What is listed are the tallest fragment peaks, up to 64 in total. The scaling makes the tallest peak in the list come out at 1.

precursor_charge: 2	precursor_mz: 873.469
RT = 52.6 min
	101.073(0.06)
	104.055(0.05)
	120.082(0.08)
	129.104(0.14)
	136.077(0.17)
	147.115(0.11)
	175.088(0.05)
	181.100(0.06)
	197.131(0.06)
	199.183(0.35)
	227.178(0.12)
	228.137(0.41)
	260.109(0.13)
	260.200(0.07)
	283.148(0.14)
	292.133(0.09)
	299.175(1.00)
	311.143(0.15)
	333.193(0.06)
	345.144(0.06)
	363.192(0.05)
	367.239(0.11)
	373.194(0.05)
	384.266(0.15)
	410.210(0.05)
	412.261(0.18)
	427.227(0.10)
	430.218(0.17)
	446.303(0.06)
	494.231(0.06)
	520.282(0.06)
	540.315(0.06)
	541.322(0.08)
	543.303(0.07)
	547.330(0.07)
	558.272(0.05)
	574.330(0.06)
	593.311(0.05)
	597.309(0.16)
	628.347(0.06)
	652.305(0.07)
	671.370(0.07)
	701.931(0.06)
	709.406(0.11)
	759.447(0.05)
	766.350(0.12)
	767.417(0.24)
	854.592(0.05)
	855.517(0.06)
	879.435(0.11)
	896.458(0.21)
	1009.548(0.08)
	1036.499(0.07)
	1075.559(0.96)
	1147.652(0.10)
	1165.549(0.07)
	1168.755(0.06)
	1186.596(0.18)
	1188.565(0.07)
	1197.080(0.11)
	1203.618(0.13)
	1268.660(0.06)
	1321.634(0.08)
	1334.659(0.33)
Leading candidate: LNAIMQPVINSAMTDK
Estimated confidence: 0.90
Mods: none
Theoretical neutral mass: 1744.8852 Da
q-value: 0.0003
Protein match: Dephospho-CoA kinase (coaE, A0AB35FXK6)
Location: 82-97
Neutral mass: 1744.923 Da
Residues the ladder does not order: L1-N2, P7-V8, S11-A12, T14-D15
Matched peaks:
	101.073(0.06) "imm(Q)"
	104.055(0.05) "imm(M)"
	120.082(0.08) "unknown"
	129.104(0.14) "y_1-H2O"
	136.077(0.17) "unknown"
	147.115(0.11) "y_1"
	175.088(0.05) "unknown"
	181.100(0.06) "unknown"
	197.131(0.06) "PV internal"
	199.183(0.35) "unknown"
	227.178(0.12) "unknown"
	228.137(0.41) "b_2"
	260.109(0.13) "MQ internal"
	260.200(0.07) "unknown"
	283.148(0.14) "unknown"
	292.133(0.09) "unknown"
	299.175(1.00) "b_3"
	311.143(0.15) "unknown"
	333.193(0.06) "unknown"
	345.144(0.06) "unknown"
	363.192(0.05) "y_3"
	367.239(0.11) "unknown"
	373.194(0.05) "IMQ internal"
	384.266(0.15) "a_4"
	410.210(0.05) "unknown"
	412.261(0.18) "b_4"
	427.227(0.10) "unknown"
	430.218(0.17) "NAIM internal"
	446.303(0.06) "unknown"
	494.231(0.06) "y_4"
	520.282(0.06) "unknown"
	540.315(0.06) "unknown"
	541.322(0.08) "unknown"
	543.303(0.07) "b_5"
	547.330(0.07) "unknown"
	558.272(0.05) "unknown"
	574.330(0.06) "unknown"
	593.311(0.05) "y_11-H2O^2+"
	597.309(0.16) "unknown"
	628.347(0.06) "unknown"
	652.305(0.07) "y_6"
	671.370(0.07) "b_6"
	701.931(0.06) "unknown"
	709.406(0.11) "unknown"
	759.447(0.05) "unknown"
	766.350(0.12) "y_7"
	767.417(0.24) "unknown"
	854.592(0.05) "unknown"
	855.517(0.06) "unknown"
	879.435(0.11) "y_8"
	896.458(0.21) "unknown"
	1009.548(0.08) "unknown"
	1036.499(0.07) "unknown"
	1075.559(0.96) "y_10"
	1147.652(0.10) "unknown"
	1165.549(0.07) "unknown"
	1168.755(0.06) "unknown"
	1186.596(0.18) "y_11-NH3"
	1188.565(0.07) "unknown"
	1197.080(0.11) "unknown"
	1203.618(0.13) "y_11"
	1268.660(0.06) "unknown"
	1321.634(0.08) "unknown"
	1334.659(0.33) "y_12"

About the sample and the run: Conditions of this sample: material: bacterial cells; medium: meat simulation medium; time: exponential growth phase. Cleaved with trypsin. Instrument = Q Exactive HF-X; fragmentation = HCD.